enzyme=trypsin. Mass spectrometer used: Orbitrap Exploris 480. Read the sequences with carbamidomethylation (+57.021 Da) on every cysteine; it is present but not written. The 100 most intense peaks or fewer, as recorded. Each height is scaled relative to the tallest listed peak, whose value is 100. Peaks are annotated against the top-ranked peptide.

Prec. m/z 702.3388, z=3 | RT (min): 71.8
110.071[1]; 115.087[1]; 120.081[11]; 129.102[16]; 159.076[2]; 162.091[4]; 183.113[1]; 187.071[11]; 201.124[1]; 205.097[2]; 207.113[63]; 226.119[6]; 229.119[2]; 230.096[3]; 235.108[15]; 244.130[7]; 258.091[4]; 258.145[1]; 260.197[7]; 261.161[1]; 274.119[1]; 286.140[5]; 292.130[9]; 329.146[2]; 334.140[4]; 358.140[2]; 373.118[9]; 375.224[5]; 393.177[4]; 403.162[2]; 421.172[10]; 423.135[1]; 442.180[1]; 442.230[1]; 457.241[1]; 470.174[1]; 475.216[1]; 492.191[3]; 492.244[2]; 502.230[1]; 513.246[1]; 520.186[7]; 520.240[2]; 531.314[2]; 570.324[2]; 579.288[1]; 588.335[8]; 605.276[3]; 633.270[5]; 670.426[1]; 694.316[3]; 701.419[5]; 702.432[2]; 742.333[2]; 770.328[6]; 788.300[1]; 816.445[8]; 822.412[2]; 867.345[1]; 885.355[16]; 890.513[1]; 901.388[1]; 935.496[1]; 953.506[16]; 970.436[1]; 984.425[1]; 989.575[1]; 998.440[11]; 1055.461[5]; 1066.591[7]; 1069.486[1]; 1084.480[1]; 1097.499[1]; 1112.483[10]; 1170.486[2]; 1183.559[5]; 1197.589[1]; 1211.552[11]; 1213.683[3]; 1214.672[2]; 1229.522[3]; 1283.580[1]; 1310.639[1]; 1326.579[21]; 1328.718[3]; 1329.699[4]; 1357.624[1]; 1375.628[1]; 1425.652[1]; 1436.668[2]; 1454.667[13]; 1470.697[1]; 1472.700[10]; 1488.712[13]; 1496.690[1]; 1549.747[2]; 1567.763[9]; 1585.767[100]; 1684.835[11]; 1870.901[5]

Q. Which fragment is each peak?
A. 260.197 [y2], 375.224 [y3], 531.314 [y5], 588.335 [y6], 816.445 [y8], 953.506 [y9], 1066.591 [y10], 1488.712 [y13], 1585.767 [y14], 1684.835 [y15], 1870.901 [y17], 235.108 [b2], 292.130 [b3], 421.172 [b4], 520.240 [b5], 570.324 [y6-H2O], 935.496 [y9-H2O], 1470.697 [y13-H2O], 1567.763 [y14-H2O], 274.119 [b3-H2O], 403.162 [b4-H2O], 502.230 [b5-H2O], 207.113 [a2], 393.177 [a4], 492.244 [a5], 159.076 [int. GE-CO], 187.071 [int. GE], 201.124 [int. EV-CO], 205.097 [int. FG], 229.119 [int. EV], 230.096 [int. PC-CO], 244.130 [int. DK], 258.091 [int. PC], 261.161 [int. FL], 286.140 [int. GEV], 329.146 [int. GGVD], 334.140 [int. FGE], 373.118 [int. PCD], 423.135 [int. CDF], 513.246 [int. DFLH], 520.186 [int. PCDF], 633.270 [int. PCDFL], 770.328 [int. PCDFLH], 110.071 [H immonium], 120.081 [F immonium]

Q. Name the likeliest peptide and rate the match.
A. SFGEVPCDFLHDIGGVDKL (secure, 99%)

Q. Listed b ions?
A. b2, b3, b4 and b5.